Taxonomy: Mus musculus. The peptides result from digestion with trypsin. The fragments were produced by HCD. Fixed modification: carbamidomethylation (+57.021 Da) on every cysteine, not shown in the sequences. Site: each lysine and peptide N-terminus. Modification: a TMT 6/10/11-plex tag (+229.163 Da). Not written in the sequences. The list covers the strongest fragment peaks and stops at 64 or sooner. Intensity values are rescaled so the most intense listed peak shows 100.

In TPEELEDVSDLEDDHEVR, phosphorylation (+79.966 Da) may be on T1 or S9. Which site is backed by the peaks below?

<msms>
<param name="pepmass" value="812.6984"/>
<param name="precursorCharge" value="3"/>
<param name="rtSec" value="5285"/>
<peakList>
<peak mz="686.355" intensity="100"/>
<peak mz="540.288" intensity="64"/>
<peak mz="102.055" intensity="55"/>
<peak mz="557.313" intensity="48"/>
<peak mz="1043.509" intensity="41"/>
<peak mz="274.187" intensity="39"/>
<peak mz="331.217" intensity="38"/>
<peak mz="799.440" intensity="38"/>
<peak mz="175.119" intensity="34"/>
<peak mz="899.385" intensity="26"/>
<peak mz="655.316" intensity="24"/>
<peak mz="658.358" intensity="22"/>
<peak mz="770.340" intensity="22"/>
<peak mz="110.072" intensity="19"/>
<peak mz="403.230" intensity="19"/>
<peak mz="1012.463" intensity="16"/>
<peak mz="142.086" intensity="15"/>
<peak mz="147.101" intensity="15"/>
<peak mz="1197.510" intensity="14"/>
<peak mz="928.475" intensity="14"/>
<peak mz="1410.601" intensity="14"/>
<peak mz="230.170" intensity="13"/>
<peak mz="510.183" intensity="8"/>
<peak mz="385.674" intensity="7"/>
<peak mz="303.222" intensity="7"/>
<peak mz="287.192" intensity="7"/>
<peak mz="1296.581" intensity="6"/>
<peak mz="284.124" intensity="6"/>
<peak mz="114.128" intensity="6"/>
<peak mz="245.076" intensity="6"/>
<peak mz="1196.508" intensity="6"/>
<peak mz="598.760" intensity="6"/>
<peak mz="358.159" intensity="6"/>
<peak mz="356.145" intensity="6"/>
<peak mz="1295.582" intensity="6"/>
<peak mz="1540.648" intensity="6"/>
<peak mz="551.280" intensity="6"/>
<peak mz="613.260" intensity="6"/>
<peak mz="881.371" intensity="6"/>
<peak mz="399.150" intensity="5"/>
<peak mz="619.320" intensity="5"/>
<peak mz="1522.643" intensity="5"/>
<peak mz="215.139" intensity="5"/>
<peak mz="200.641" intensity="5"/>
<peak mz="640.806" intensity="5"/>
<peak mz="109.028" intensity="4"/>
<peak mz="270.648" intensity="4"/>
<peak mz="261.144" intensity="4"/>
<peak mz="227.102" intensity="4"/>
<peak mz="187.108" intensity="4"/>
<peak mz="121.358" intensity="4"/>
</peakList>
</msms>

Modification site S9, peptide TPEELEDVS(ph)DLEDDHEVR. The fragment evidence, b3 at 557.313, b4 at 686.355 and b7 at 1043.509, agrees with S9 but not with T1.

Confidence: 0.90
Matched peaks: 102.055 = imm E | 110.072 = imm H | 175.119 = y1 | 227.102 = PE internal | 230.170 = whole tag | 245.076 = ED internal | 270.648 = y4++ | 274.187 = y2 | 303.222 = a1 | 331.217 = b1 | 356.145 = PEE internal | 358.159 = LED internal | 385.674 = y6++ | 403.230 = y3 | 540.288 = y4 | 557.313 = b3 | 598.760 = y10-H3PO4++ | 655.316 = y5 | 658.358 = a4 | 686.355 = b4 | 770.340 = y6 | 799.440 = b5 | 881.371 = y7-H2O | 899.385 = y7 | 928.475 = b6 | 1012.463 = y8 | 1043.509 = b7 | 1196.508 = y10-H3PO4 | 1295.582 = y11-H3PO4 | 1296.581 = y11-H3PO4 13C | 1410.601 = y12-H3PO4